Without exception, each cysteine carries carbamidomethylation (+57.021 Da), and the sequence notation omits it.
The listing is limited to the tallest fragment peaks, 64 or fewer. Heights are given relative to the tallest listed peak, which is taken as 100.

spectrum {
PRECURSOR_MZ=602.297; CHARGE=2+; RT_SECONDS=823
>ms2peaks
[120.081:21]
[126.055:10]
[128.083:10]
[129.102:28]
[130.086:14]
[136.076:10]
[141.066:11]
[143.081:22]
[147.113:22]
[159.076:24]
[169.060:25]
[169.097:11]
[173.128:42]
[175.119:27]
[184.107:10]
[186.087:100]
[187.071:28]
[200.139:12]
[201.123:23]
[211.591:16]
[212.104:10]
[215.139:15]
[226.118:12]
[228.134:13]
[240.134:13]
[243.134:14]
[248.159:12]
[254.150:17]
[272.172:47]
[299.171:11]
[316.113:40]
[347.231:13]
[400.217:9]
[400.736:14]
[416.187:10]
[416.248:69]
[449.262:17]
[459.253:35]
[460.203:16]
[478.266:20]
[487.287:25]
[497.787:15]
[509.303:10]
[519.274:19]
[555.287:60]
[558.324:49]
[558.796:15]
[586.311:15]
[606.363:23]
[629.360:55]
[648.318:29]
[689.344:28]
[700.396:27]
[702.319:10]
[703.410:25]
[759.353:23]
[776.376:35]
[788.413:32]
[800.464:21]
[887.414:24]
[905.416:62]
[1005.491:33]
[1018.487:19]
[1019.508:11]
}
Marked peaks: 129.102 y1-H2O+; 130.086 y1-NH3+; 147.113 y1+; 169.060 b2-NH3+; 186.087 b2+; 299.171 b3+; 347.231 y3+; 519.274 y5+; 648.318 y6+; 759.353 y7-NH3+; 776.376 y7+; 887.414 y8-H2O+; 905.416 y8+; 1018.487 y9+
Top hit: ANIEQEGN(+0.98)TVK [confident, 98%]
Elemental formula: C49H82N14O21; Calculated mass: 1202.5779 Da; Bonds covered: 7 of 10; Species: Arabidopsis thaliana; Neutral mass: 1202.579 Da; Stretches of unproven order: A1-N2, G7-N8, T9-V10

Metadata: The sample was taken from Arabidopsis thaliana. Experimental condition: strain: Col-0; genotype: wild type; material: thylakoid stroma lamellae fraction. The proteins were cleaved with trypsin. Instrument: Q Exactive; fragmentation: HCD.